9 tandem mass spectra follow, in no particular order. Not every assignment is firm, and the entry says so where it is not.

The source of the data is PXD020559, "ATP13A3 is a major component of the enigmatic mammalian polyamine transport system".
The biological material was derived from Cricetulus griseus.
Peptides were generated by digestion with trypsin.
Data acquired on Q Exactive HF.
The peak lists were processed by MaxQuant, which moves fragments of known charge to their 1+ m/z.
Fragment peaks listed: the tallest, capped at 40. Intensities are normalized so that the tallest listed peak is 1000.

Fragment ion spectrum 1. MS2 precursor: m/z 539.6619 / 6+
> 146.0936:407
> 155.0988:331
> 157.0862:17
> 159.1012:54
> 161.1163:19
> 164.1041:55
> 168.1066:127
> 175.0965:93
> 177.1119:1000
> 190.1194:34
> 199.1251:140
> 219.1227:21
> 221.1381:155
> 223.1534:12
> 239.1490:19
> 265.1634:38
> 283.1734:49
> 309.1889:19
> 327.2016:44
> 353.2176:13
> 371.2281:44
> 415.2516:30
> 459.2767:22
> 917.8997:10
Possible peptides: no reliable match

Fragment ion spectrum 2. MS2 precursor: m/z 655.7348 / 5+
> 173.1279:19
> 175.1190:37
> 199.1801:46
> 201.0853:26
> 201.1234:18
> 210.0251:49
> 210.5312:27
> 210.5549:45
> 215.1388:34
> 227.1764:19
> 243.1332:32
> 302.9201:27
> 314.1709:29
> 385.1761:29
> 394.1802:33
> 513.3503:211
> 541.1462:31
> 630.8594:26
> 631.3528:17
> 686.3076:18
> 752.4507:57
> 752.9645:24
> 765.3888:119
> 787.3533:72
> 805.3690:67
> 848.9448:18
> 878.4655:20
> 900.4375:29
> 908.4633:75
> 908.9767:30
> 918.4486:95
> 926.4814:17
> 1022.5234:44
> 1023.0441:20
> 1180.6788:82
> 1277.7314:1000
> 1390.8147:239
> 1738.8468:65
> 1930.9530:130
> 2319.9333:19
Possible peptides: unknown

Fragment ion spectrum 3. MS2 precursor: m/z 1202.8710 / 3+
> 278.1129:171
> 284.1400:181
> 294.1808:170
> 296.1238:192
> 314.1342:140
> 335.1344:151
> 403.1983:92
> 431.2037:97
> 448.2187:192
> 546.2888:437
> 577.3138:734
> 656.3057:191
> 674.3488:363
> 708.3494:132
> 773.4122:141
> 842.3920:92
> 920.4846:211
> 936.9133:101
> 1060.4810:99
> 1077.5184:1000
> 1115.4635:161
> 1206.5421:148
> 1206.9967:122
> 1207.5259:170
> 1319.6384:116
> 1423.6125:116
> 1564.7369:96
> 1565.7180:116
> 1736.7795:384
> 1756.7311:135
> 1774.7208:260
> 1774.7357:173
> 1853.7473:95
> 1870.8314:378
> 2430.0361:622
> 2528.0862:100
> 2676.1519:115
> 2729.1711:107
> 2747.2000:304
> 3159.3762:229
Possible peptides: unknown

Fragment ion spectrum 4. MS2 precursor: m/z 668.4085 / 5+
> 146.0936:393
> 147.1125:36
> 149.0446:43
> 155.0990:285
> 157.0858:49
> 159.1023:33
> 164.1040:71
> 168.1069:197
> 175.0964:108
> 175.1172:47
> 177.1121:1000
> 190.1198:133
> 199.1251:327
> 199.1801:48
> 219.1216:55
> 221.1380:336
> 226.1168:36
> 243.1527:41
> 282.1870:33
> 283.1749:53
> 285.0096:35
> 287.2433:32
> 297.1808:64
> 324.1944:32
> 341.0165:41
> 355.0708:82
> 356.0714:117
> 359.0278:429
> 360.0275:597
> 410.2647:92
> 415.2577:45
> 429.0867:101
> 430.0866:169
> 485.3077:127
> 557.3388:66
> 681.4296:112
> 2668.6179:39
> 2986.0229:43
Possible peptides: no reliable match

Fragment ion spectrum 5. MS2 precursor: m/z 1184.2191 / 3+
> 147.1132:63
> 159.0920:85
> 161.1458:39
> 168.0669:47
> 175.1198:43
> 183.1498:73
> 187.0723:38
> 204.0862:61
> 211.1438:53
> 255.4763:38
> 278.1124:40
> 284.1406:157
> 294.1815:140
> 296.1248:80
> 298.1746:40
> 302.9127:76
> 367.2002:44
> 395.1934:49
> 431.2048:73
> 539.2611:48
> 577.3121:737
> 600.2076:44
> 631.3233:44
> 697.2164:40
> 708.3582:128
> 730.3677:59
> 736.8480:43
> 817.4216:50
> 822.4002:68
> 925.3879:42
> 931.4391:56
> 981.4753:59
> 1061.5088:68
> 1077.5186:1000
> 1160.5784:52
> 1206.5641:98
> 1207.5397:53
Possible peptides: unidentified

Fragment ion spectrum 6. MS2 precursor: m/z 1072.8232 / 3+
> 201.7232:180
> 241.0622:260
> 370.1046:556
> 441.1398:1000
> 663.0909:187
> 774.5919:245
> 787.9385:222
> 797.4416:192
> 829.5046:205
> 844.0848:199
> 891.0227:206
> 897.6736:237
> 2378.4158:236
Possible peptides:
1) TGEDM[Oxidation]DESSLLDLLEC[Carbamidomethyl]SVC[Carbamidomethyl]LERLDTTAK: 0.60
2) anything else: 0.40
Assigned peaks: none

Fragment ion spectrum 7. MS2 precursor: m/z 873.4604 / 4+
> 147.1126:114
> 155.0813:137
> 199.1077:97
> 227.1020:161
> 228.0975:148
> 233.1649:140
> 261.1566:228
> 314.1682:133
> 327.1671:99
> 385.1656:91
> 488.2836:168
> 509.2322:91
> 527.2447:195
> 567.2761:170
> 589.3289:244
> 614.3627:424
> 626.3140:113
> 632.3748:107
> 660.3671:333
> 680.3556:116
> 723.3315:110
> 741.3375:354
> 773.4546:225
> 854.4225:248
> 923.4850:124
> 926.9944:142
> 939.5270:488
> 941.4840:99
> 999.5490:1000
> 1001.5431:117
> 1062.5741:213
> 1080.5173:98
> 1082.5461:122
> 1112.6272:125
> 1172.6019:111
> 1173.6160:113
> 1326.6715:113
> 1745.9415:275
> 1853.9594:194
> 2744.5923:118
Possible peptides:
1) GEGVGIDVTLPTGEVTLPGISGDVDLPEIATGGLGGK: 0.90
Calculated mass: 3489.8090 Da; Bond coverage: 10 of 36
Assigned peaks: 147.1126 is y1, 261.1566 is y3, 488.2836 is y6, 589.3289 is y7, 660.3671 is y8, 773.4546 is y9, 999.5490 is y11, 1112.6272 is y12, 926.9944 is y20^2+, 941.4840 is b10, 923.4850 is b10-18, 527.2447 is internal PGISGD

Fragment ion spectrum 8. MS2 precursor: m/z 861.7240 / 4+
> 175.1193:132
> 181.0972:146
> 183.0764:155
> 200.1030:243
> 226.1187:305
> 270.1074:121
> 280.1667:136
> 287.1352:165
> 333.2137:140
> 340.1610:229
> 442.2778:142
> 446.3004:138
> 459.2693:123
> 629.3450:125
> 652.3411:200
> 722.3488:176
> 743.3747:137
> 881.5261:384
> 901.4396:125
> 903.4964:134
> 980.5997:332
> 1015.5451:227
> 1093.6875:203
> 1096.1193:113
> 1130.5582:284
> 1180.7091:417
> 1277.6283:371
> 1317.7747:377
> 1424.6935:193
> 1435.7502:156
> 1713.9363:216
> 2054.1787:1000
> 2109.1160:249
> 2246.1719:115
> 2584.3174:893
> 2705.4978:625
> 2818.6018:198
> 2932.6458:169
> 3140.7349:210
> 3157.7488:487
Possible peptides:
1) QASPQNLGSSGLLHPQTSPLLHSLVGQHILSVK: 0.90
Calculated mass: 3442.8685 Da; Bond coverage: 14 of 32
Assigned peaks: 333.2137 is y3, 446.3004 is y4, 881.5261 is y8, 980.5997 is y9, 1093.6875 is y10, 1180.7091 is y11, 1317.7747 is y12, 2054.1787 is y19, 1096.1193 is y20^2+, 2705.4978 is y26, 2818.6018 is y27, 2932.6458 is y28, 3157.7488 is y30, 200.1030 is b2, 287.1352 is b3, 3140.7349 is y30-17, 183.0764 is b2-17, 270.1074 is b3-17, 722.3488 is b7-17, 2109.1160 is b21-18, 2246.1719 is b22-18, 226.1187 is internal PQ, 340.1610 is internal PQN

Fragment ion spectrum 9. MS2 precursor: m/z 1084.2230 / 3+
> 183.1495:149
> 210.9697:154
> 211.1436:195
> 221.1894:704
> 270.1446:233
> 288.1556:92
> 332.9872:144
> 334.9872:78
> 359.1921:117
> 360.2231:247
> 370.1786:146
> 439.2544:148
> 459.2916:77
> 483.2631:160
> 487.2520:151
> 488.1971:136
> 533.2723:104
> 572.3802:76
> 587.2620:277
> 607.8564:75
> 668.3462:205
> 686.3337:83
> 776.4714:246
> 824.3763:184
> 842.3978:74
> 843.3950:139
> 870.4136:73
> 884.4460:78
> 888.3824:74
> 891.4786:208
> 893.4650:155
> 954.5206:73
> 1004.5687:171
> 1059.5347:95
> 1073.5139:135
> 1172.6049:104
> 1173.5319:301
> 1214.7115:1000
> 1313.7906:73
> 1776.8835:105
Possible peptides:
1) SSLAQPQMMVVSDVADMFVPLLDGFLVNVK: 0.90
Calculated mass: 3249.6488 Da; Bond coverage: 13 of 29
Assigned peaks: 360.2231 is y3, 459.2916 is y4, 572.3802 is y5, 776.4714 is y7, 891.4786 is y8, 1004.5687 is y9, 1214.7115 is y11, 607.8564 is y11^2+, 1313.7906 is y12, 288.1556 is b3, 359.1921 is b4, 487.2520 is b5, 843.3950 is b8, 1073.5139 is b10, 270.1446 is b3-18, 183.1495 is internal PL-28, 211.1436 is internal PL, 439.2544 is internal PLLD, 488.1971 is internal PQMM, 686.3337 is internal PQMMVV